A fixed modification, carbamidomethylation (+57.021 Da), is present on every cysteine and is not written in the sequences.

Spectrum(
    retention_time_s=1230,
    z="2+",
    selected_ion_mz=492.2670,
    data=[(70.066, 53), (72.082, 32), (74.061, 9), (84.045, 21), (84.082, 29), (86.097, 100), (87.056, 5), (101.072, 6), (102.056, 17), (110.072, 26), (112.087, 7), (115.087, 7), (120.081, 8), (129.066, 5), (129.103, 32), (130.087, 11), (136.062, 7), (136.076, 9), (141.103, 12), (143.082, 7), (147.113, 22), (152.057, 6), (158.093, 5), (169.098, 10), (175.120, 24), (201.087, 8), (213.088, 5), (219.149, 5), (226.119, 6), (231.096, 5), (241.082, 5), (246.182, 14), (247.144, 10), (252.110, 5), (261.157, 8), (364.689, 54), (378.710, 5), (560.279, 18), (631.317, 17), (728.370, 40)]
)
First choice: AAIPAGEQAR (near certain, 99%)
Elemental formula: C41H70N14O14
Error: -0.1 ppm
Bond coverage: 5 of 9
Neutral mass: 982.519 Da
Order not fixed by the main ion series: G6-A9
Annotation:
86.097 imm L/I
364.689 y7 2+
70.066 imm P
728.370 y7
175.120 y1
84.045 imm E-H2O
560.279 y5
631.317 y6
102.056 imm E
141.103 int. PA-CO
169.098 int. PA
112.087 imm R-NH3
115.087 a2
143.082 b2
101.072 imm Q
226.119 int. PAG
158.093 y1-NH3
129.066 int. AG

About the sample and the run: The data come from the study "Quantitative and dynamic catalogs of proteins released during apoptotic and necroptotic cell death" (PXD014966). Organism: Homo sapiens. Sample conditions: treatment: vehicle (DMSO); time: 7 h; method: label-free. Proteolytic enzyme: trypsin. Precursors were fragmented using HCD.